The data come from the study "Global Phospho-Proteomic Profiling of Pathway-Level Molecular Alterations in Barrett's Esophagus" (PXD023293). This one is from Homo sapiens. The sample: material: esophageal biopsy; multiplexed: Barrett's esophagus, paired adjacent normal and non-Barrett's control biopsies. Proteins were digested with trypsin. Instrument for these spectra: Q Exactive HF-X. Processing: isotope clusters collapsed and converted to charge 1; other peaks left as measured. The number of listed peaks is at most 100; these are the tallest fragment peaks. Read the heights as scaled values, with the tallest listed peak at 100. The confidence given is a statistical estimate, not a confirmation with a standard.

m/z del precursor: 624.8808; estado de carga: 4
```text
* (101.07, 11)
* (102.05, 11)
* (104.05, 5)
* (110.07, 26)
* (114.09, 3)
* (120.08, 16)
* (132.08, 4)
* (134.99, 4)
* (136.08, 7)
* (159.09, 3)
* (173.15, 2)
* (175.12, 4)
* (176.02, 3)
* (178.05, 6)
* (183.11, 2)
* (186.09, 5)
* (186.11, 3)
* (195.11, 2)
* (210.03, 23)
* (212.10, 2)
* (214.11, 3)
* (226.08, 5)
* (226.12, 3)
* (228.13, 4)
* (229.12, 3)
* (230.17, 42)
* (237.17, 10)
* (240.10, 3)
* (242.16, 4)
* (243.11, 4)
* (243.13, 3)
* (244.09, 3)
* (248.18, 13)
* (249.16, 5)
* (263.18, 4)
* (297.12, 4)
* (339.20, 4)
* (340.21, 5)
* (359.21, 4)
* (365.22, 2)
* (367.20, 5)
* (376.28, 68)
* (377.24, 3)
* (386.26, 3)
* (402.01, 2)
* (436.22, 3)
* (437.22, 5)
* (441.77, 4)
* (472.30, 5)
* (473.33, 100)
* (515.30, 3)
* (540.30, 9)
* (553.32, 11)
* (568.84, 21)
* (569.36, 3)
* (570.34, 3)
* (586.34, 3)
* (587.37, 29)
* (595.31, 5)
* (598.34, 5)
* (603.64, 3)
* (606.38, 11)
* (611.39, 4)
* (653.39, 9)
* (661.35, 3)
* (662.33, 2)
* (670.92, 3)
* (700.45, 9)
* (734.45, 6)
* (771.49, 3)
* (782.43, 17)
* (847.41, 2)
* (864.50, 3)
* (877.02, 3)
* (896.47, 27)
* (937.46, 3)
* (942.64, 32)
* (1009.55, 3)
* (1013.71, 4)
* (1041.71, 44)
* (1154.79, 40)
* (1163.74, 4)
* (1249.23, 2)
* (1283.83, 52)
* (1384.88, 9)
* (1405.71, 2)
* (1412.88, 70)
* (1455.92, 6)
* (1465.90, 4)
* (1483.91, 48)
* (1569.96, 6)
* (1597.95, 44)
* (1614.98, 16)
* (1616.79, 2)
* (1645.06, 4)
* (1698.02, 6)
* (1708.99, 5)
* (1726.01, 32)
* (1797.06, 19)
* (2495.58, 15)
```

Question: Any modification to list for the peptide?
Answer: Yes. Modification entry: a TMT 6/10/11-plex tag on the N-terminus, a TMT 6/10/11-plex tag on K4 and a TMT 6/10/11-plex tag on K16.

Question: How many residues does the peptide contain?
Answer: 16 residues in total.

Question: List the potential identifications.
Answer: (tmt)-ELIK(tmt)VLEEANQAINPK(tmt) (secure)

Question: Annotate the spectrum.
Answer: 473.33 is y2; 1412.88 is b8; 376.28 is y1; 1283.83 is b7; 1483.91 is b9; 1597.95 is b10; 1041.71 is b5; 230.17 is tag ion; 1154.79 is b6; 942.64 is b4; 1726.01 is b11; 587.37 is y3; 1797.06 is b12; 102.05 is immonium E; 101.07 is immonium Q; 237.17 is y2 2+; 700.45 is y4; 1384.88 is a8; 1698.02 is a11; 1569.96 is a10; 1455.92 is a9; 598.34 is y9-H2O 2+; 472.30 is b2; 186.09 is internal AN; 1708.99 is b11-NH3; 228.13 is internal IN; 1013.71 is a5; 1465.90 is b9-H2O; 359.21 is b1; 243.11 is internal NQ; 771.49 is y5; 243.13 is internal LE; 570.34 is y3-NH3; 569.36 is y3-H2O; 212.10 is internal NP

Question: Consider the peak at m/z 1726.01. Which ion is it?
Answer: m/z 1726.01 is labelled b11, which refers to the first 11 residues (ELIKVLEEANQ), charge 1+.

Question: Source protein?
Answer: Probable ATP-dependent RNA helicase DDX17 (DDX17, Q92841), residues 532 to 547.